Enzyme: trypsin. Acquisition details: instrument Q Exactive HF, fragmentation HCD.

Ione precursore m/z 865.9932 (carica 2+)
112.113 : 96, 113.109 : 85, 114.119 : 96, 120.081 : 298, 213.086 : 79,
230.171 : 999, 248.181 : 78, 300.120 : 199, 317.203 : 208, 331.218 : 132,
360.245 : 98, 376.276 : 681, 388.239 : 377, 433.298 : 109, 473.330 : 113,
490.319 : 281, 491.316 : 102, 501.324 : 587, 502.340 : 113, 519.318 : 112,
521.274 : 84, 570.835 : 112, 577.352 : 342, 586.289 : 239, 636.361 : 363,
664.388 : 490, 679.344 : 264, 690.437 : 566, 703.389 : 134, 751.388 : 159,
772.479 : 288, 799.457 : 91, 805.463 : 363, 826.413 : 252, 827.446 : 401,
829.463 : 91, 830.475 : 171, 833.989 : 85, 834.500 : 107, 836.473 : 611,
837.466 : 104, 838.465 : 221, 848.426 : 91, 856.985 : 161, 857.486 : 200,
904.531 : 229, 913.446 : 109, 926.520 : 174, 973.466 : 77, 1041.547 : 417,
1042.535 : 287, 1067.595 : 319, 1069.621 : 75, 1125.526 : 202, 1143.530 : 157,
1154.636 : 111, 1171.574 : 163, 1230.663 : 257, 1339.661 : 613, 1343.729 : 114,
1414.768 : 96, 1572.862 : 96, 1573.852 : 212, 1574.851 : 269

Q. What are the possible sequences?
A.
- [+229.1629]-SALYYVDLSGGK[+229.1629] | almost certain, 99%

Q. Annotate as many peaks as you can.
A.
m/z 230.171: whole tag
m/z 317.203: b1
m/z 360.245: a2
m/z 376.276: y1
m/z 388.239: b2
m/z 433.298: y2
m/z 473.330: a3
m/z 490.319: y3
m/z 501.324: b3
m/z 577.352: y4
m/z 664.388: b4
m/z 690.437: y5
m/z 799.457: a5
m/z 805.463: y6
m/z 827.446: b5
m/z 856.985: precursor-H2O²⁺
m/z 857.486: precursor-NH3²⁺
m/z 904.531: y7
m/z 926.520: b6
m/z 1041.547: b7
m/z 1067.595: y8
m/z 1154.636: b8
m/z 1230.663: y9
m/z 1414.768: y11

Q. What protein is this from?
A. Acylamino-acid-releasing enzyme (Apeh, P13676), residues 280 to 291.

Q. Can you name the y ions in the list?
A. y1, y2, y3, y4, y5, y6, y7, y8, y9 and y11.

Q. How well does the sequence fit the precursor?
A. Error in ppm: +3.6 (calculated m/z 865.9901).

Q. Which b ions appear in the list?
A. b1, b2, b3, b4, b5, b6, b7 and b8.